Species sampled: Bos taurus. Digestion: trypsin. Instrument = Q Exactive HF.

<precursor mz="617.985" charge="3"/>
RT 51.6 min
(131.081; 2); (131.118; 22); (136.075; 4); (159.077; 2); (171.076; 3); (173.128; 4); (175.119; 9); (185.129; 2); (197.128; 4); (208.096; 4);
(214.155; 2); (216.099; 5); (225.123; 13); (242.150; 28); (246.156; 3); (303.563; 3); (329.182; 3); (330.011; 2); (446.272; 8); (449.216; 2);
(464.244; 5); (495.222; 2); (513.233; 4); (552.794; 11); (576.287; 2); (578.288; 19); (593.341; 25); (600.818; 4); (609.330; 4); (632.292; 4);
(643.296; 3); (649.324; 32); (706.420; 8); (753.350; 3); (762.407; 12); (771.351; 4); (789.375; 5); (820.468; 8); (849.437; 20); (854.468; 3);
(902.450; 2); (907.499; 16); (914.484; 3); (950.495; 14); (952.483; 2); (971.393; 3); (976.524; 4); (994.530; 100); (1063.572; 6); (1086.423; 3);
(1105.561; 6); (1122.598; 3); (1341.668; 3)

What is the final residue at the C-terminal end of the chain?
R, that is, arginine.

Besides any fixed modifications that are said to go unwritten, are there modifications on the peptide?
No modification to report.

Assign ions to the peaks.
m/z 175.12: y1 +R
m/z 464.24: y4 +STT
m/z 578.29: y5 +N
m/z 649.32: y6 +A
m/z 762.41: y7 +L
m/z 849.44: y8 +S
m/z 950.50: y9 +T
m/z 1063.57: y10 +I
m/z 159.08: b2 +AS
m/z 789.38: b8
m/z 902.45: b9 +I
m/z 632.29: y6-NH3
m/z 643.30: b7-H2O
m/z 771.35: b8-H2O
m/z 131.08: a2
m/z 329.18: SLQ internal

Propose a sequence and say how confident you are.
ASNTSSLQITSLANSTTR
Confidence in the match: high
Alternatives: none in contention

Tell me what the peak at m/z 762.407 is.
m/z 762.407 is identified as y7, representing the last 7 residues (LANSTTR), charge 1+.

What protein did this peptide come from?
Hydroxyacyl-coenzyme A dehydrogenase, mitochondrial (HADH, F1N338), residues 145 to 162 (shared; other genes: 1).

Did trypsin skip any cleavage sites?
The peptide contains none.

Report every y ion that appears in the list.
y1, y4, y5, y6, y7, y8, y9 and y10.